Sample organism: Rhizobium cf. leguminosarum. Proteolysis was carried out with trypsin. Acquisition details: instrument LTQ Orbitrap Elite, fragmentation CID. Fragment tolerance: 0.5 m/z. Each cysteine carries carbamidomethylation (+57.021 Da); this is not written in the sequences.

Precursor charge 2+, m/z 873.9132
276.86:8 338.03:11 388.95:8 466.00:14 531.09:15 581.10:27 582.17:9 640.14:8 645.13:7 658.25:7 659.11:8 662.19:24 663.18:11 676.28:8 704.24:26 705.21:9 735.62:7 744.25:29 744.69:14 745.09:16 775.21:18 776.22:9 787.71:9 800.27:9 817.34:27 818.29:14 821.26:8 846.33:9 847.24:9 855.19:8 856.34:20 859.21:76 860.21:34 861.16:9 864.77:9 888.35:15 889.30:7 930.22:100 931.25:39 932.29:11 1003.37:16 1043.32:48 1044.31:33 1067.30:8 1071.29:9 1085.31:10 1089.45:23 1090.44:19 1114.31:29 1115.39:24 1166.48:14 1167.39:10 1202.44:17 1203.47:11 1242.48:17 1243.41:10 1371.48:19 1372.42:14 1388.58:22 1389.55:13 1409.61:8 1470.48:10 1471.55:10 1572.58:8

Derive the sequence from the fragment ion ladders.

Precursor neutral mass is 1745.812 Da (m/z 873.9132, charge state 2+).

Take water plus a proton (19.018) as the start and read the y series from the C-terminus:
y2 338.03: +319.01 = a gap, perhaps R + Y
y4 581.10: +243.07 = a gap, perhaps D + K/Q, or E + N, or G + W, or R + S
y5 744.25: +163.15 = Y
y6 859.21: +114.96 = D
y7 930.22: +71.01 = A
y8 1043.32: +113.10 = L/I
y9 1114.31: +70.99 = A
y10 1242.48: +128.17 = K/Q
y11 1371.48: +129.00 = E
y12 1470.48: +99.00 = V
From the final y ion to the whole peptide (MH+): 276.34 = a gap, perhaps E + F, or E + M(+15.99), or L/I + Y

b fragments, read from the N-terminus, starting with one proton (1.007):
b2 276.86: +275.85 = a gap, perhaps E + F, or E + M(+15.99), or L/I + Y
b(n) 704.24: +427.38 = an unassigned stretch
b(n) 817.34: +113.10 = L/I
b(n) 888.35: +71.01 = A
b(n) 1003.37: +115.02 = D
b(n) 1166.48: +163.11 = Y
b(n) 1409.61: +243.13 = a gap, perhaps D + K/Q, or E + N, or G + W, or R + S
b(n) 1572.58: +162.97 = Y
Spacing between the final b ion and MH+ minus water: 156.23 = R

Together the steps give {275.85}VE(K/Q)ALADY{243.13}YR, with each open stretch written as its mass. Read L as L or I.

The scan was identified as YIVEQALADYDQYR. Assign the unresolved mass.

- YI: calculated 276.147, observed 275.85
- DQ: calculated 243.086, observed 243.13
Calculated mass 1745.826 Da; observed 1745.812 Da.

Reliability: 90%
Assigned peaks:
b2	276.86
y2	338.03
y3 or y7^2	466.00
y4	581.10
y4+i	582.17
a6	676.28
b6	704.24
b6+i	705.21
y12^2	735.62
y5	744.25
b7-17	800.27
b7	817.34
b7+i	818.29
y6	859.21
y6+i	860.21
parent-18^2	864.77
b8	888.35
b8+i	889.30
y7	930.22
y7+i	931.25
b9	1003.37
y8	1043.32
y8+i	1044.31
y9	1114.31
y9+i	1115.39
b10	1166.48
b10+i	1167.39
y10	1242.48
y10+i	1243.41
y11	1371.48
y11+i	1372.42
b12	1409.61
y12	1470.48
y12+i	1471.55
b13	1572.58